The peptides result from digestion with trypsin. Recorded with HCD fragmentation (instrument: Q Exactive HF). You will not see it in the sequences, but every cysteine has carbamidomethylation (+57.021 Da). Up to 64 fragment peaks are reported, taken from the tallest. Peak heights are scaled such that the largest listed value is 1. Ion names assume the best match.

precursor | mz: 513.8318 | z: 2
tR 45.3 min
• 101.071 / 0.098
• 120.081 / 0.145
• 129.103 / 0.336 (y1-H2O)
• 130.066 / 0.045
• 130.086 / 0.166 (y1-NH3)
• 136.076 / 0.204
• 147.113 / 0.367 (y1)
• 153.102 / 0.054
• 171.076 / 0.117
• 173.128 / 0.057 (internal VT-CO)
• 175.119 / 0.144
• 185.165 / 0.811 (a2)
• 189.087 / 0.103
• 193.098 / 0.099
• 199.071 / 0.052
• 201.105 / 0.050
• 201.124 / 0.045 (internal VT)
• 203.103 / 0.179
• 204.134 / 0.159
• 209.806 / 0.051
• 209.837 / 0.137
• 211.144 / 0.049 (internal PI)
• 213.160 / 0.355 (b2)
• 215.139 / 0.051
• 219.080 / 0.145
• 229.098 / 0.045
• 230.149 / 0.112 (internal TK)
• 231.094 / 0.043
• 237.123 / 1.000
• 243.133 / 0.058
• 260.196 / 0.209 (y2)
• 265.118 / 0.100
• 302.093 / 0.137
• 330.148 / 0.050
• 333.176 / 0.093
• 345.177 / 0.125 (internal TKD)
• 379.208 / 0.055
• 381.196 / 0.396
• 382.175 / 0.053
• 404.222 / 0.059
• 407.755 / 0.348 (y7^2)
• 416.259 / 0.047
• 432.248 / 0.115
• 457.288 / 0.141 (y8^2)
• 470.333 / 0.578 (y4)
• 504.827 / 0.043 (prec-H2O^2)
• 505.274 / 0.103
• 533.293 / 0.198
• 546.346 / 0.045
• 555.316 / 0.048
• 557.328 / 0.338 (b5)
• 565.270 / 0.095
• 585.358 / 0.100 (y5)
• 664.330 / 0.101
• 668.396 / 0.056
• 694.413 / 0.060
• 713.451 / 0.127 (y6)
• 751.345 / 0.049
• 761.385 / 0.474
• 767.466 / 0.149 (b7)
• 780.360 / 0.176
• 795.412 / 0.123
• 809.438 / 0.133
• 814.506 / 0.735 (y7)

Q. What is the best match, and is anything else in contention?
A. {"LVTKDPILK": "99%"}
Probably co-isolated: TYPMTVEGK, charge 2, m/z 513.25; its peaks: y2 at 204.13 | b2 at 265.12 | y3 at 333.18 | y4 at 432.25 | y5 at 533.29 | y6 at 664.33 | y7 at 761.39